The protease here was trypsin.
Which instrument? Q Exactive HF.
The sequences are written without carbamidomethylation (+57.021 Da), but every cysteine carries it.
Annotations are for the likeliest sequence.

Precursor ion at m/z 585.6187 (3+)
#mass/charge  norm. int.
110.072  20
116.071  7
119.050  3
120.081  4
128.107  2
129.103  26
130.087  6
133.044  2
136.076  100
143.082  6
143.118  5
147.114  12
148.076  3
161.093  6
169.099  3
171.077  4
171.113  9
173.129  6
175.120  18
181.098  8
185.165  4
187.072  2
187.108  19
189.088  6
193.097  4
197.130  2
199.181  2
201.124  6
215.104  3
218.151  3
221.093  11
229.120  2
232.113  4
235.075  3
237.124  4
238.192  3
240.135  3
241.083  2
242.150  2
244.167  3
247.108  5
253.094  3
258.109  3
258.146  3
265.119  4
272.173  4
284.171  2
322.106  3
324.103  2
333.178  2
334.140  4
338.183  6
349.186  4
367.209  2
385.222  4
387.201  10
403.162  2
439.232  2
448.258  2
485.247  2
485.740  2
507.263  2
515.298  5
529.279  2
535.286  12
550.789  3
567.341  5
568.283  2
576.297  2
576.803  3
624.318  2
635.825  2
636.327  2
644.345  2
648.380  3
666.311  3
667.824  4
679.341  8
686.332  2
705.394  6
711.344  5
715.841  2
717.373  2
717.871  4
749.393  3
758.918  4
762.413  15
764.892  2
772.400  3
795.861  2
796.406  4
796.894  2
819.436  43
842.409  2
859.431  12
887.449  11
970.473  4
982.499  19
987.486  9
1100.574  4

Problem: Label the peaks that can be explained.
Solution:
175.120  y1
387.201  y3
515.298  y4
258.146  y4++
644.345  y5
772.400  y6
859.431  y7
987.486  y8
1100.574  y9
550.789  y9++
624.318  y10++
667.824  y11++
711.344  y12++
796.406  y14++
221.093  b2
842.409  y7-NH3
970.473  y8-NH3
485.247  y8-H2O++
485.740  y8-NH3++
635.825  y11-CH4SO++
679.341  y12-CH4SO++
193.097  a2
322.106  internal SSM(ox)
136.076  imm Y
636.327  y11-CH4SO++ M+1

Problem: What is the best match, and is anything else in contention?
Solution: YGISSM(ox)IQSQEKPDR
Estimated probability: 99%

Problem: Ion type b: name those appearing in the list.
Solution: b2.

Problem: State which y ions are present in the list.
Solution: y1, y3, y4, y5, y6, y7, y8, y9, y10, y11, y12 and y14.